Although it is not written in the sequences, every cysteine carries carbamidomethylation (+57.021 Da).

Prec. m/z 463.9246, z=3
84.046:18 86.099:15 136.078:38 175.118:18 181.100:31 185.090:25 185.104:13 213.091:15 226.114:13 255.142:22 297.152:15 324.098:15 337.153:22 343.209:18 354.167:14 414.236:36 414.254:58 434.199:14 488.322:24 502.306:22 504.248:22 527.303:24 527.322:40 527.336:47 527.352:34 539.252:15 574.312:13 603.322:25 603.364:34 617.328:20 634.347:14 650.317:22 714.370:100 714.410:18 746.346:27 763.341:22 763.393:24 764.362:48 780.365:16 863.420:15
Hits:
- QPQPAQNVLAAPR (0.99)
Mods: none
Precursor mass error: -0.3 ppm
Taxon: Homo sapiens
Observed mass: 1388.752 Da
Order not shown by the fragments: Q1-P2, Q3-Q6, A11-P12
Matched peaks: immonium L/I at 86.099; y1 at 175.118; b2 at 226.114; y2-NH3 at 255.142; internal QPA at 297.152; b3-NH3 at 337.153; y3 at 343.209; y4 at 414.254; b4-NH3 at 434.199; b5-H2O at 504.248; y5 at 527.336; y11-NH3²⁺ at 574.312; b6 at 650.317; b7-H2O at 746.346; b7 at 764.362; b8 at 863.420

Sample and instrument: Sampled organism(s): Homo sapiens. Cleavage enzyme: trypsin. Instrument for these spectra: TripleTOF 5600.